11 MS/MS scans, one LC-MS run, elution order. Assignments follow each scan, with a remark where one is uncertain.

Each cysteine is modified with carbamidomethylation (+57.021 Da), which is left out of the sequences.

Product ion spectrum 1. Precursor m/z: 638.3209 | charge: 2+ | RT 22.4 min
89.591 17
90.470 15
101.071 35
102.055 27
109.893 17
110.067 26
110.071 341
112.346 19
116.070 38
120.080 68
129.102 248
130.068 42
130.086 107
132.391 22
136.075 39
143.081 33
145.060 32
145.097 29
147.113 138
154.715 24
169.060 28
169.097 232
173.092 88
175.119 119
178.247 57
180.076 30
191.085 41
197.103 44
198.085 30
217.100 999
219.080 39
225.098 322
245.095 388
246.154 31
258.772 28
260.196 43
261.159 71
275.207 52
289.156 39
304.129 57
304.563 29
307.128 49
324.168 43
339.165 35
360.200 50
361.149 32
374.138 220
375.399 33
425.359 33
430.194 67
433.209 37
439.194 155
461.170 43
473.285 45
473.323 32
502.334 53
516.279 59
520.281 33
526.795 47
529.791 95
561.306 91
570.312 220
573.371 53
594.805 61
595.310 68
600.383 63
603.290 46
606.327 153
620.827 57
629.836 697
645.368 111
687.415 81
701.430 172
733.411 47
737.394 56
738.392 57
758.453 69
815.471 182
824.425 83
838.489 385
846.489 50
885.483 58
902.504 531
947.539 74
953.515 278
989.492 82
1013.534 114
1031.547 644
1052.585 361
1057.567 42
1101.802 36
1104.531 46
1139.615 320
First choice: [+26.0157]-SMESGANANLKK
Est. probability: 0.30
Fragment assignments:
147.11,y1
275.21,y2
502.33,y4
573.37,y5
687.42,y6
758.45,y7
815.47,y8
902.50,y9
1031.55,y10
516.28,y10(2+)
245.10,b2
374.14,b3
461.17,b4
129.10,y1-H2O
130.09,y1-NH3
885.48,y9-NH3
1013.53,y10-H2O
217.10,a2
102.06,imm. E

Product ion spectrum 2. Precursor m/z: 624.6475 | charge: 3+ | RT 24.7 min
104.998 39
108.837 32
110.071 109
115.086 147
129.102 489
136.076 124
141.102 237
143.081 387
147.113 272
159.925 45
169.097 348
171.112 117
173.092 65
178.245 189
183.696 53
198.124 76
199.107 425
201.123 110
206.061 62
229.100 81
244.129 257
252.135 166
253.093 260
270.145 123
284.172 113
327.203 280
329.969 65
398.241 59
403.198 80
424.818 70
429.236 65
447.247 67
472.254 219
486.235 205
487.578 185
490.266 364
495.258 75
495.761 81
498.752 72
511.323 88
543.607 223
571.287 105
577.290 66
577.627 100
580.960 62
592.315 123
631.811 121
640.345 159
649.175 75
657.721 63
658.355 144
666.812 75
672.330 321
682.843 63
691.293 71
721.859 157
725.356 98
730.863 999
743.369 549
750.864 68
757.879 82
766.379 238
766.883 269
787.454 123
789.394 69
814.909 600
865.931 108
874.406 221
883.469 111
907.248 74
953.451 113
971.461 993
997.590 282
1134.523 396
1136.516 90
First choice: AATPAPTKYPMAGE[+14.0157]TSHK
Est. probability: 0.85
PTMs: methylation on E14; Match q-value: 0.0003
Fragment assignments:
147.11,y1
284.17,y2
472.25,y4
672.33,y6
743.37,y7
874.41,y8
971.46,y9
486.24,y9(2+)
1134.52,y10
631.81,y11(2+)
730.86,y13(2+)
766.38,y14(2+)
814.91,y15(2+)
543.61,y15(3+)
577.29,y16(3+)
143.08,b2
244.13,b3
129.10,y1-H2O
725.36,y7-H2O
953.45,y9-H2O
721.86,y13-H2O(2+)
883.47,b9-H2O
115.09,a2
141.10,internal PA-CO
169.10,internal PA
171.11,internal TP-CO
173.09,internal AT
199.11,internal TP
229.10,internal PM
252.14,internal ATP-H2O
270.15,internal ATP
327.20,internal PTK
398.24,internal APTK
490.27,internal PTKY
658.36,internal PAPTKY
110.07,imm. H
136.08,imm. Y
577.63,y16(3+) 13C
766.88,y14(2+) 13C

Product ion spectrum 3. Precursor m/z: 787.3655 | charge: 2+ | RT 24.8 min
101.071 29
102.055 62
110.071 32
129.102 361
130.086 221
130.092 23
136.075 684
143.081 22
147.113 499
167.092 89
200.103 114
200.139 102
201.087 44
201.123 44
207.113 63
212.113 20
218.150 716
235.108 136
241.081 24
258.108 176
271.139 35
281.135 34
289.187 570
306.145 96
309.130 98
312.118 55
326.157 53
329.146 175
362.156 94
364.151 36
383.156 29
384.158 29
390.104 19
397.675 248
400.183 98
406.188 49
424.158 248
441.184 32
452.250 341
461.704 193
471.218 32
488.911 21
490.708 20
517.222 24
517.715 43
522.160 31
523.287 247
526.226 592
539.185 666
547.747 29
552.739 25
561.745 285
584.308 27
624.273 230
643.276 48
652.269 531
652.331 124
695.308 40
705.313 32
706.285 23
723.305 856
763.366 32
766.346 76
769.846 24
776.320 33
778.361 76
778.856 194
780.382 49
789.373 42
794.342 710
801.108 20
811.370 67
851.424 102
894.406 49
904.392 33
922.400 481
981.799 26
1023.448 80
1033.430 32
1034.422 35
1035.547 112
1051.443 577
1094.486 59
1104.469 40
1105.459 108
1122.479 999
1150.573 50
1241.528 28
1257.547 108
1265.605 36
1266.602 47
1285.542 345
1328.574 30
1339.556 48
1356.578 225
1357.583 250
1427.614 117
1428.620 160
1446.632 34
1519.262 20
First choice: [+43.0058]-HNDEIAAQEAYAAK
Est. probability: 0.40
Not ruled out: [+43.0058]-HNEDIAAQEAYAAK, probability 0.35
The order of two neighbouring residues is in doubt.
Fragment assignments under the best match:
147.11,y1
218.15,y2
289.19,y3
452.25,y4
523.29,y5
652.33,y6
780.38,y7
851.42,y8
1035.55,y10
539.19,b4
652.27,b5
723.31,b6
794.34,b7
397.68,b7(2+)
922.40,b8
461.70,b8(2+)
1051.44,b9
526.23,b9(2+)
1122.48,b10
561.75,b10(2+)
1285.54,b11
643.28,b11(2+)
1356.58,b12
1427.61,b13
129.10,y1-H2O
130.09,y1-NH3
200.14,y2-H2O
201.12,y2-NH3
763.37,y7-NH3
522.16,b4-NH3
706.29,b6-NH3
904.39,b8-H2O
1033.43,b9-H2O
1034.42,b9-NH3
517.22,b9-H2O(2+)
517.72,b9-NH3(2+)
1104.47,b10-H2O
1105.46,b10-NH3
552.74,b10-H2O(2+)
1339.56,b12-NH3
705.31,b13-H2O(2+)
624.27,a5
695.31,a6
766.35,a7
894.41,a8
1023.45,a9
1094.49,a10
1257.55,a11
778.36,prec-H2O(2+)
778.86,prec-NH3(2+)
143.08,internal AA
200.10,internal AQ
201.09,internal EA
207.11,internal AY-CO
235.11,internal AY
258.11,internal QE
271.14,internal AAQ
306.15,internal AYA
329.15,internal AQE
364.15,internal EAY
400.18,internal AAQE
101.07,imm. Q
102.06,imm. E
110.07,imm. H
136.08,imm. Y
1357.58,b12 13C
1428.62,b13 13C

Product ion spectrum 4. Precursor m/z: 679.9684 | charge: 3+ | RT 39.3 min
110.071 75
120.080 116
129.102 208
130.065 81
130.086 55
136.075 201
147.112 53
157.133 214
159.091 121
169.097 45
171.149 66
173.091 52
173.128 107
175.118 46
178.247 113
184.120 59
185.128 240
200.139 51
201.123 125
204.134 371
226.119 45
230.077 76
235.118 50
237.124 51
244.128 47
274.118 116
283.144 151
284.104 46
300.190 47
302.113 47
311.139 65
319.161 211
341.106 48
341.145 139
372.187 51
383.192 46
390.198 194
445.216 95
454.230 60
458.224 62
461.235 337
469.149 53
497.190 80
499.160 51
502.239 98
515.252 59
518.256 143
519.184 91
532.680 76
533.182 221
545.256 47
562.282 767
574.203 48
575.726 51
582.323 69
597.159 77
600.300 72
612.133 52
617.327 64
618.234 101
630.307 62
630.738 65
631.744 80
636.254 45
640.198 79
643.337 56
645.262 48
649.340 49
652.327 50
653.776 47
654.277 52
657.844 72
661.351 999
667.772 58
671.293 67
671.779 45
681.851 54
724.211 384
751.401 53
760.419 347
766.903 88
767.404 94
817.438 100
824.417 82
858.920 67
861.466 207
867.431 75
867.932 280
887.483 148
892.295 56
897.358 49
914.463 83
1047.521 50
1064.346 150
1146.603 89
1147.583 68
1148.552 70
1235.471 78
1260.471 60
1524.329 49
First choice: LAENDQPAGDLTVVTAADGK and an iron(III) ion in place of three protons (+52.911 Da), position not fixed by the fragments
Est. probability: 0.90
Taxon: Prevotella intermedia
Fragment assignments:
147.11,y1
204.13,y2
319.16,y3
390.20,y4
461.24,y5
562.28,y6
661.35,y7
760.42,y8
861.47,y9
1146.60,y12
657.84,y14(2+)
185.13,b2
724.21,b6
892.30,b8
1064.35,b10
129.10,y1-H2O
130.09,y1-NH3
372.19,y4-H2O
545.26,y6-NH3
643.34,y7-H2O
649.34,y14-NH3(2+)
1260.47,b12-H2O
157.13,a2
169.10,internal PA
173.09,internal TA
173.13,internal TV-CO
201.12,internal TV
226.12,internal QP
230.08,internal ND
244.13,internal TAA
300.19,internal TVV
341.15,internal DQP
454.23,internal PAGDL

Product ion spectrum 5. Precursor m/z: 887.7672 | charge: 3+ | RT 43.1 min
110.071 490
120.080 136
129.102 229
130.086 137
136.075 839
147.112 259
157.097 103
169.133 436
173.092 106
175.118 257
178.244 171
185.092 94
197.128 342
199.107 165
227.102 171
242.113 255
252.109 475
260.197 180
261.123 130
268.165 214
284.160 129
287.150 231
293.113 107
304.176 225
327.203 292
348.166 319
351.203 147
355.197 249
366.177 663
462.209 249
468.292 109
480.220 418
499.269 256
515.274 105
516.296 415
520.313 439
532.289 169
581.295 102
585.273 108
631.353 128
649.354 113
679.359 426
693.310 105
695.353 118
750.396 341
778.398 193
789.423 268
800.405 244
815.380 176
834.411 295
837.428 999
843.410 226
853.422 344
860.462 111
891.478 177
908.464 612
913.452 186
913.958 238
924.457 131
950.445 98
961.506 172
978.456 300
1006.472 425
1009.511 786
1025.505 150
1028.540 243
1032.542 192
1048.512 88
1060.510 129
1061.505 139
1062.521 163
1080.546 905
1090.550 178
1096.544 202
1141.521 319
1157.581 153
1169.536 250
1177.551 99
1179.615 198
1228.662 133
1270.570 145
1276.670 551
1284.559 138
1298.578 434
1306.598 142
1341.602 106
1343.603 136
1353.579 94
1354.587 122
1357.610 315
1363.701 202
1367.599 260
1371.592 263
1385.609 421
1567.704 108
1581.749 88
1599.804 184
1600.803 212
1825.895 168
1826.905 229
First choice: no reliable match

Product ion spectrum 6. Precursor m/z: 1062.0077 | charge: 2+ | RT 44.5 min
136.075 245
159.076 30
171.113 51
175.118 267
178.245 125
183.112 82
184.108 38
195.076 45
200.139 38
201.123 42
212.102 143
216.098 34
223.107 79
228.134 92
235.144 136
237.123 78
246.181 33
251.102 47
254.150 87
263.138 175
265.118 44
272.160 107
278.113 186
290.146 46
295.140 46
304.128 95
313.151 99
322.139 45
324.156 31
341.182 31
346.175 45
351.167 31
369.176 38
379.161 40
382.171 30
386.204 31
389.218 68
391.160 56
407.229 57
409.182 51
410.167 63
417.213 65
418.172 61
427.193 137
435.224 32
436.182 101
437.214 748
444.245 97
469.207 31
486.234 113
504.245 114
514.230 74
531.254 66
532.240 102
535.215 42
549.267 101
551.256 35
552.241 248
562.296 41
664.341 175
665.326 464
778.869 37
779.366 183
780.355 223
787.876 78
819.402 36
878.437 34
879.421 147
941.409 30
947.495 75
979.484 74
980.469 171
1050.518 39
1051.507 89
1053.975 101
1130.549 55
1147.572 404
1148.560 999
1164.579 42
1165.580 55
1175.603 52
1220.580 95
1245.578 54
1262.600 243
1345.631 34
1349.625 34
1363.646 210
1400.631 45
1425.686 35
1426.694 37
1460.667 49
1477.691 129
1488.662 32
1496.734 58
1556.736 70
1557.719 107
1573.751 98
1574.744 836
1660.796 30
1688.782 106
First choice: IGTYNPNTNPATVDLN[+0.9840]FDR
Est. probability: 0.99
PTMs: deamidation on N16; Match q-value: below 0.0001; Taxon: Prevotella intermedia
Fragment assignments:
175.12,y1
290.15,y2
437.21,y3
552.24,y4
665.33,y5
780.36,y6
879.42,y7
980.47,y8
1051.51,y9
1148.56,y10
1262.60,y11
1363.65,y12
1477.69,y13
1574.74,y14
787.88,y14(2+)
1688.78,y15
171.11,b2
272.16,b3
435.22,b4
549.27,b5
535.22,y4-NH3
1130.55,y10-H2O
1245.58,y11-NH3
1345.63,y12-H2O
1460.67,y13-NH3
1556.74,y14-H2O
1557.72,y14-NH3
778.87,y14-H2O(2+)
779.37,y14-NH3(2+)
254.15,b3-H2O
417.21,b4-H2O
531.25,b5-H2O
532.24,b5-NH3
407.23,a4
159.08,internal GT
183.11,internal TV-H2O
184.11,internal NP-CO
201.12,internal TV
212.10,internal NP
216.10,internal NT
237.12,internal TY-CO
265.12,internal TY
278.11,internal YN
295.14,internal PNT-H2O
304.13,internal GTY-H2O
313.15,internal PNT
322.14,internal GTY
379.16,internal TYN
427.19,internal NPNT
436.18,internal GTYN
136.08,imm. Y

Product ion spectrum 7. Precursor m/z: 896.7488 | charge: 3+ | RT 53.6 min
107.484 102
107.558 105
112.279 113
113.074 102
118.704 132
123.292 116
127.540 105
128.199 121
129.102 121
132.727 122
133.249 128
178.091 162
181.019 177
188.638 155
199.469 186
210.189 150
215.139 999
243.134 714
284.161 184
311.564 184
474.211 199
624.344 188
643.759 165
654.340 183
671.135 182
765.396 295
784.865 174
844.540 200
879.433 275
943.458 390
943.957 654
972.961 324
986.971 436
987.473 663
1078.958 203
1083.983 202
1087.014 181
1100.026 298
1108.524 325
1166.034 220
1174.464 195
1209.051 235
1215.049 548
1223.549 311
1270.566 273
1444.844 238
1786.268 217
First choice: IEDDGSVSPVSDISTLGVNPNYLMK with a calcium ion in place of two protons (+37.947 Da) (unlocalised)
Est. probability: 0.40
Fragment assignments:
765.40,y6
879.43,y7
943.46,y17(2+)
986.97,y18(2+)
1108.52,y21(2+)
1166.03,y22(2+)
1223.55,y23(2+)
243.13,b2
129.10,y1-H2O
1100.03,y21-NH3(2+)
1215.05,y23-NH3(2+)
215.14,a2
284.16,internal VSP
943.96,y17(2+) 13C
987.47,y18(2+) 13C

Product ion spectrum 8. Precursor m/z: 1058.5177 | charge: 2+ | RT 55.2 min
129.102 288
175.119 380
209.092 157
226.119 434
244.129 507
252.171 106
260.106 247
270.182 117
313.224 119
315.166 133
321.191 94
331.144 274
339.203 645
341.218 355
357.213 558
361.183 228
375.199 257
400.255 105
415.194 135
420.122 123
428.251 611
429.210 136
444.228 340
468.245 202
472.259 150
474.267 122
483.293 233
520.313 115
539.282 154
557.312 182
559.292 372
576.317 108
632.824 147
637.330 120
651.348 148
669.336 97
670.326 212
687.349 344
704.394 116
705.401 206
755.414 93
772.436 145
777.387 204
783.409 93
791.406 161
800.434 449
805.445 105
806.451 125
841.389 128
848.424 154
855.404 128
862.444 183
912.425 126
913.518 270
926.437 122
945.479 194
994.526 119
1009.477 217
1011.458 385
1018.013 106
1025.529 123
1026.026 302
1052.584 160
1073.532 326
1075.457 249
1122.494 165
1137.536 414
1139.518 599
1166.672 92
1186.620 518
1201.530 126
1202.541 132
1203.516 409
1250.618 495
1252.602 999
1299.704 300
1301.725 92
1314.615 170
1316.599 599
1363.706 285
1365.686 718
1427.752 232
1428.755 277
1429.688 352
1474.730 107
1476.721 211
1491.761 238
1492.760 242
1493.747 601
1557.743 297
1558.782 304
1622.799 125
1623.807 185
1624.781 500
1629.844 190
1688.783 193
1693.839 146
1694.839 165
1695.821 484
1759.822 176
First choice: DKLAMQIIQM[+31.9898]AGM[+15.9949]YLGER
Est. probability: 0.90
PTMs: dioxidation on M10 and oxidation on M13; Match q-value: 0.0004
Fragment assignments:
175.12,y1
361.18,y3
474.27,y4
637.33,y5
841.39,y7
912.43,y8
1075.46,y9
1203.52,y10
1316.60,y11
1429.69,y12
1557.74,y13
1688.78,y14
1759.82,y15
244.13,b2
357.21,b3
428.25,b4
559.29,b5
687.35,b6
800.43,b7
913.52,b8
777.39,y7-CH4SO
848.42,y8-CH4SO
1011.46,y9-CH4SO
1139.52,y10-CH4SO
1252.60,y11-CH4SO
1365.69,y12-CH4SO
1493.75,y13-CH4SO
1624.78,y14-CH4SO
1695.82,y15-CH4SO
226.12,b2-H2O
339.20,b3-H2O
669.34,b6-H2O
670.33,b6-NH3
783.41,b7-NH3
400.26,a4
772.44,a7
313.22,internal KLA
331.14,internal AMQ
444.23,internal LAMQ
483.29,internal QIIQ

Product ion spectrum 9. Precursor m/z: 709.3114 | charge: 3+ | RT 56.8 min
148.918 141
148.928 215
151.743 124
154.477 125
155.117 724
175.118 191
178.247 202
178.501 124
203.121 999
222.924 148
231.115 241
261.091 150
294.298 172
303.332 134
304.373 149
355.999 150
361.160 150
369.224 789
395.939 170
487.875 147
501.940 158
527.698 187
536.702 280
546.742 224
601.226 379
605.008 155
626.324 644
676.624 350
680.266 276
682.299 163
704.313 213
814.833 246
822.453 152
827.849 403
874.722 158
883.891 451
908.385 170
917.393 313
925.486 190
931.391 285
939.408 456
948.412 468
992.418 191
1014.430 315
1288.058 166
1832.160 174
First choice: VMELMDTVDEWIQEPPR, carrying a calcium ion in place of two protons (+37.947 Da) at an undetermined site
Est. probability: 0.90
Taxon: Prevotella intermedia
Fragment assignments:
175.12,y1
369.22,y3
626.32,y5
925.49,y7
546.74,y8(2+)
704.31,y11(2+)
883.89,y14(2+)
948.41,y15(2+)
231.12,b2
939.41,y15-H2O(2+)
203.12,a2

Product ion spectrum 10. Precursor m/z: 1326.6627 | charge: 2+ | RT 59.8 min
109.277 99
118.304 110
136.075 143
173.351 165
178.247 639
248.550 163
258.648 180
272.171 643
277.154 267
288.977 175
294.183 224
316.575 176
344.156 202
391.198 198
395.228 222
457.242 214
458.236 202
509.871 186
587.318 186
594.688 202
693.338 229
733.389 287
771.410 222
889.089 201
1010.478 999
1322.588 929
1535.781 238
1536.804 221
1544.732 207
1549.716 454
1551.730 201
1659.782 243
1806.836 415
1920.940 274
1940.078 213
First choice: YINTQLLGTVNLS[-18.0106]NWFGGYAGEPR
Est. probability: 0.35
Fragment assignments:
272.17,y2
458.24,y4
1322.59,y12
1549.72,y14
1806.84,y17
277.15,b2
391.20,b3
733.39,b6
344.16,internal NTQ
457.24,internal INTQ
136.08,imm. Y

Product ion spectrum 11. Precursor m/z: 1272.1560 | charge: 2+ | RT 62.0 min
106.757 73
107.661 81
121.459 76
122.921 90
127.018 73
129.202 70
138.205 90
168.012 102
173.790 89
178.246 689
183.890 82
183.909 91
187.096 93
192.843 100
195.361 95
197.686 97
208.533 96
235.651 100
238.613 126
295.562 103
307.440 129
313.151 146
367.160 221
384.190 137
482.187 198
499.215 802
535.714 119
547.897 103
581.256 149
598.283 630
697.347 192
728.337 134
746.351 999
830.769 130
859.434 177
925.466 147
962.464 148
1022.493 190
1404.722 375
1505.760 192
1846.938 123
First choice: [+26.0157]-QSAADVVLDITPTAIYLPQMGGEK
Est. probability: 0.40
Fragment assignments:
746.35,y7
859.43,y8
1022.49,y9
1404.72,y13
1505.76,y14
1846.94,y17
313.15,b3
384.19,b4
499.22,b5
598.28,b6
697.35,b7
925.47,b9
728.34,y7-H2O
367.16,b4-NH3
482.19,b5-NH3
581.26,b6-NH3

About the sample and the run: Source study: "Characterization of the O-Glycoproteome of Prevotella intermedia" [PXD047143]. Taxon: Prevotella intermedia ATCC 25611 = DSM 20706. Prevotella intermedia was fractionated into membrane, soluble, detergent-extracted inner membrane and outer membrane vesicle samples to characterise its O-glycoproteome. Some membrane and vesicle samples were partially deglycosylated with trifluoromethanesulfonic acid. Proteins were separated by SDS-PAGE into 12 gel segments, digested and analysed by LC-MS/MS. Sample details: strain: ATCC 25611. enzyme=trypsin. Data acquired on Orbitrap Fusion Lumos.